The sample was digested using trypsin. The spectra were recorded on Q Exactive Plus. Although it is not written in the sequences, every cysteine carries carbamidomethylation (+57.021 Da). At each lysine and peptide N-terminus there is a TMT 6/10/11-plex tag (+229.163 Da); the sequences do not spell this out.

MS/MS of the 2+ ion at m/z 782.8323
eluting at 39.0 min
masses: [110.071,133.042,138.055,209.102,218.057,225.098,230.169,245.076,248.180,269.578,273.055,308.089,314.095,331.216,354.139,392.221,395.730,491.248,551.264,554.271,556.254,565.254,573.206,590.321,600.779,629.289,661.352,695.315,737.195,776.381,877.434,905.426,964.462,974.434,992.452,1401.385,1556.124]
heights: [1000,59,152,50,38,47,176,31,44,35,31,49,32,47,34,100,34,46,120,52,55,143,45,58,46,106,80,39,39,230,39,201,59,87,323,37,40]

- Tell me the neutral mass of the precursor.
  Evaluating 2 × (m/z − 1.00728) gives 1563.650 Da.

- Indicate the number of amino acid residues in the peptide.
  It has 12 residues.

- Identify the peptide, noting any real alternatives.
  TCVADESHAGCE
Certainty: confident

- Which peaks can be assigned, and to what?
  110.07 = Imm-H, 133.04 = Imm-C(cam), 209.10 = internal HA, 218.06 = internal GC, 225.10 = internal SH, 230.17 = intact tag, 245.08 = internal DE, 308.09 = y2, 331.22 = b1, 354.14 = internal ESH, 491.25 = b2, 556.25 = b8-H2O++, 565.25 = b8++, 573.21 = y5, 590.32 = b3, 600.78 = b9++, 629.29 = b10++, 661.35 = b4, 776.38 = b5, 905.43 = b6, 964.46 = a7, 974.43 = b7-H2O, 992.45 = b7

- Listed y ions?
  y2 and y5.

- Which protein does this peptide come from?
  Albumin (ALB, P02769), residues 76 to 87.

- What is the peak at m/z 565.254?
  The identity of the m/z 565.254 peak is b8++: the first 8 residues (TCVADESH), charge 2+.

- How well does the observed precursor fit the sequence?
  Expected m/z 782.8321; deviation +0.3 ppm.